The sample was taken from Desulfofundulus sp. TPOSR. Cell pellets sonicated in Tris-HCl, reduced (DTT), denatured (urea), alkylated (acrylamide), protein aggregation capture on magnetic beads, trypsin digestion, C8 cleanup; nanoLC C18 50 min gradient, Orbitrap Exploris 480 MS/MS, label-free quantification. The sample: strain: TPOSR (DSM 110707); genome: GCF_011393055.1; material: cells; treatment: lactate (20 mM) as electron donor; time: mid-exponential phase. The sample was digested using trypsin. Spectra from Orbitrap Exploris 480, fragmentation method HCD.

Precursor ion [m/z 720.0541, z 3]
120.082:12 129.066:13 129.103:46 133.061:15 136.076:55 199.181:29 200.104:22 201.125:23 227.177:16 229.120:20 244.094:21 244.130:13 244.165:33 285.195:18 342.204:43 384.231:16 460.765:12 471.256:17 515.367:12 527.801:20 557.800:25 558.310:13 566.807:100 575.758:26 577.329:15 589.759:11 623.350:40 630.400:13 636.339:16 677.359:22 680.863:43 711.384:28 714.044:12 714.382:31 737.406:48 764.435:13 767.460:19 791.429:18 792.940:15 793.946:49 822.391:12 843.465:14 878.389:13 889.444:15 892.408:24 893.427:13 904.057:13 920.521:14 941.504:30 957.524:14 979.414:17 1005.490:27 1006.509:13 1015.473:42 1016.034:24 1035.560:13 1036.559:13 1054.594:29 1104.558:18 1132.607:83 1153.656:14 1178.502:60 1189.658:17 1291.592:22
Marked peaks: 515.367 -> y4, 630.400 -> y5 +D, 767.460 -> y6 +H, 384.231 -> y6++, 941.504 -> y7 +C[Propionamide], 471.256 -> y7++, 1054.594 -> y8 +L, 527.801 -> y8++, 1153.656 -> y9 +V, 577.329 -> y9++, 791.429 -> y13++, 892.408 -> b8, 1005.490 -> b9 +I, 1104.558 -> b10 +V, 822.391 -> b14++, 1006.509 -> b17++ +VLR, 129.103 -> y1-H2O, 1036.559 -> y8-H2O, 714.044 -> parent-H2O+++, 714.382 -> parent-NH3+++, 136.076 -> imm. Y
Possible identities: {"KGDYIDEAIVLC[Propionamide]HDVLRK": "99%"}
Modified residues: propionamide on C12 | Theoretical neutral mass: 2157.1252 Da | Mass error: +7.1 ppm | Share of listed intensity explained: 29% | Bonds covered: 9 of 17 | Neutral mass: 2157.140 Da